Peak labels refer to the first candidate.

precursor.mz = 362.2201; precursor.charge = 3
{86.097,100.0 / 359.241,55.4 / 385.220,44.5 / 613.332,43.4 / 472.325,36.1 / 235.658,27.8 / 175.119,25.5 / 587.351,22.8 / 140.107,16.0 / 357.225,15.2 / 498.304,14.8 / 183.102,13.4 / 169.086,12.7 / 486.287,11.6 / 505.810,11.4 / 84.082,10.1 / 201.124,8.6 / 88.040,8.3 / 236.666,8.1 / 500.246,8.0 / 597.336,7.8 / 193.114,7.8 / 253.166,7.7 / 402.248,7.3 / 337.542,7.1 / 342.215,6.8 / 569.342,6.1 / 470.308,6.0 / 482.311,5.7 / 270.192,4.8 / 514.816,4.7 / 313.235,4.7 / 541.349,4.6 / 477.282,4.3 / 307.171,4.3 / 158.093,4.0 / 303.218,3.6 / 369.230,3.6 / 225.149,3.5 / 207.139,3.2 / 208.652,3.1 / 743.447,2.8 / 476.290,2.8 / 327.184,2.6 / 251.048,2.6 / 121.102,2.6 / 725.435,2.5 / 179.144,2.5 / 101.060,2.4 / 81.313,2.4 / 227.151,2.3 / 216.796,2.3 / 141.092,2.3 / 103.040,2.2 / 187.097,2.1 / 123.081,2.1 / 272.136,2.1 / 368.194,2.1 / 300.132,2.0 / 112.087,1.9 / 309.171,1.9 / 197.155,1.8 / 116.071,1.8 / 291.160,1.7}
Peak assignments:
175.119,y1 +R
359.241,y2 +K(prop)
472.325,y3 +L
236.666,y3^2
587.351,y4 +D
486.287,y7^2 +RDI
270.192,b2 +IR
385.220,b3 +D
193.114,b3^2
498.304,b4 +I
613.332,b5 +D
307.171,b5^2
158.093,y1-17
342.215,y2-17
569.342,y4-18
477.282,y7-18^2
253.166,b2-17
368.194,b3-17
357.225,a3
470.308,a4
272.136,int. RD
500.246,int. RDID
86.097,L/I immonium
88.040,D immonium
112.087,R-17 immonium
Candidate: IRDIDLK(prop)R
Match confidence: 0.90
Monoisotopic mass: 1083.6400 Da
Mass error: -1.4 ppm
Share of listed intensity explained: 69%
Cleavages seen: 7 of 7
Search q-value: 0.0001
Observed mass: 1083.638 Da
Residues whose order the peaks leave open: none

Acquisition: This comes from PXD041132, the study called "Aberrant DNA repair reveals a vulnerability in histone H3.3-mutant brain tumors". The specimen is from Homo sapiens. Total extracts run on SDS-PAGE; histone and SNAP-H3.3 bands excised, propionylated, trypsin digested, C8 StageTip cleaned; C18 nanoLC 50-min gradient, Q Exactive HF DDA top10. Digest: trypsin. Fragmentation was carried out by HCD, with Q Exactive HF as the instrument.